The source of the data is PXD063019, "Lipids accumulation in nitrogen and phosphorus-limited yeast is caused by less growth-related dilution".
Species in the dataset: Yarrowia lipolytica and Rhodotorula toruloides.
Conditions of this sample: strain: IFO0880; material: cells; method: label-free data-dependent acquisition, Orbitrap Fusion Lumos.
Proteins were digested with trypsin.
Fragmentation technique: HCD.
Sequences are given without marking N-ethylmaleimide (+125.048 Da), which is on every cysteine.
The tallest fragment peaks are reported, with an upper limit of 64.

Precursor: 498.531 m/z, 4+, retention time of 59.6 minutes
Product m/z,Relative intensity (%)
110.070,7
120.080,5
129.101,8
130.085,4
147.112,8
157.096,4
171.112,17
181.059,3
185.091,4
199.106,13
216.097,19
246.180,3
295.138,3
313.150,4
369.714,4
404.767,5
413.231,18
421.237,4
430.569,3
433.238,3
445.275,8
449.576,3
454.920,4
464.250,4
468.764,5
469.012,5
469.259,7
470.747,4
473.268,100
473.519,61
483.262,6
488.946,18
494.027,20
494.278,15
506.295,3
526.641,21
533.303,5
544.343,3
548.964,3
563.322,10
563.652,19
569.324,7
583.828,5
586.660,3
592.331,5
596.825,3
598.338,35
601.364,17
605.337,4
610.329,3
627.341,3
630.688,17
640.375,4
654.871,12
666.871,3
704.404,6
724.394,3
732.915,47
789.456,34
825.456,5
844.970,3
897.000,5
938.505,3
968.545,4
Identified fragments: y1 (147.112) | y2 (246.180) | y4 (445.275) | y5 (544.343) | y6 (601.364) | y7++ (369.714) | y8 (825.456) | y8++ (413.231) | y9++ (470.747) | y11++ (605.337) | y12++ (654.871) | y13++ (704.404) | y14++ (732.915) | y14+++ (488.946) | y15++ (789.456) | y15+++ (526.641) | y16+++ (569.324) | y17++ (897.000) | y17+++ (598.338) | y18+++ (630.688) | y18++++ (473.268) | b2 (199.106) | b11++ (583.828) | b12++ (627.341) | b13+++ (464.250) | b14+++ (483.262) | y1-H2O (129.101) | y1-NH3 (130.085) | y11-NH3++ (596.825) | y16-NH3++ (844.970) | a2 (171.112) | parent-H2O++++ (494.027) | parent-NH3++++ (494.278) | int GV (157.096) | int PS (185.091) | int SQ (216.097) | int PSQ-H2O (295.138) | int PSQ (313.150) | immonium H (110.070) | y18++++ isotope (473.519)
Top hit: TPSQIGVVLRDSHGVAQVK, probability 99%
Mods: none | Share of listed intensity explained: 83% | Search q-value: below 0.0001 | Precursor neutral mass: 1990.095 Da | Cleavage: one end was not made by the enzyme